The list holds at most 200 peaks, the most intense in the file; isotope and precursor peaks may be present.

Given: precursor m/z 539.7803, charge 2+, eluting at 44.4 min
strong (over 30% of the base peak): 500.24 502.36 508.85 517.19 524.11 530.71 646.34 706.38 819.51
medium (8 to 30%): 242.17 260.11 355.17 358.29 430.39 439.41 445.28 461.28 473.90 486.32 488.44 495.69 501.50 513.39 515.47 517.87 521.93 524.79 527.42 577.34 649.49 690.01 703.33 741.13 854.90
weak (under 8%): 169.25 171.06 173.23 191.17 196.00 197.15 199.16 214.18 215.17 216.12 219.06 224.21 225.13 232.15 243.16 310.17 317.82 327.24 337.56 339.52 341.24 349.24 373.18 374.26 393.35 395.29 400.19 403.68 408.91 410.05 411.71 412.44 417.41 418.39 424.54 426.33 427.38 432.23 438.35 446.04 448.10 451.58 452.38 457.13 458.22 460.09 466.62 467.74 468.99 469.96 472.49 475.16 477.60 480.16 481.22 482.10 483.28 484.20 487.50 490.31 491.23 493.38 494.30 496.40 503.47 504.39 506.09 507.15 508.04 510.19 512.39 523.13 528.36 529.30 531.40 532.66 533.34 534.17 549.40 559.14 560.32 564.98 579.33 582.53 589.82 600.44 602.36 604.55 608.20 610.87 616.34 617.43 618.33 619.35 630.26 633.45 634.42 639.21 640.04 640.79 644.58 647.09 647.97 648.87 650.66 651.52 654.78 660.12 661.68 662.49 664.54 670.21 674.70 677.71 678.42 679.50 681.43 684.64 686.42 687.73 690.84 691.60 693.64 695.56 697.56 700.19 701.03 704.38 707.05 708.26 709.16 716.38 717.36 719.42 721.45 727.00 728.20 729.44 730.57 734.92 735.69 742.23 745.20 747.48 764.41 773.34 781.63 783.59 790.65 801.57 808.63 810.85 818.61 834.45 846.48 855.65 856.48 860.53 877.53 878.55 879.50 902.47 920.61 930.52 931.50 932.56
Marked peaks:
a2	232.15
b2-H2O	242.17
b2	260.11
b3-H2O	355.17
y3	358.29
b4	430.39
y4	445.28
y5	502.36
y5 iso1	503.47
parent-H2O^2	530.71
b5	577.34
b6-H2O	616.34
b6-H2O iso1	617.43
y6	649.49
y6 iso1	650.66
b7-H2O	703.33
b7-H2O iso1	704.38
y7	706.38
b7	721.45
y8	819.51
b9	932.56
Assignment: [Carbamidomethyl]-TTIGFGSPNK (more likely than not, 65%)

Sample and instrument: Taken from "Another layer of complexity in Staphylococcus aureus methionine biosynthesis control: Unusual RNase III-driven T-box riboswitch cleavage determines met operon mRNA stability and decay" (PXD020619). Taxon: Staphylococcus aureus subsp. aureus str. Newman. Sample details: strain: Newman; material: cells; medium: chemically defined medium without methionine; treatment: methionine addition after methionine deprivation; dose: 10 mM methionine; time: 60 min after methionine addition; method: Orbitrap Elite, label-free. Proteins were subjected to digestion with trypsin. Fragment ions were generated by CID. Fragments were measured at unit resolution, so match them within 0.5 m/z.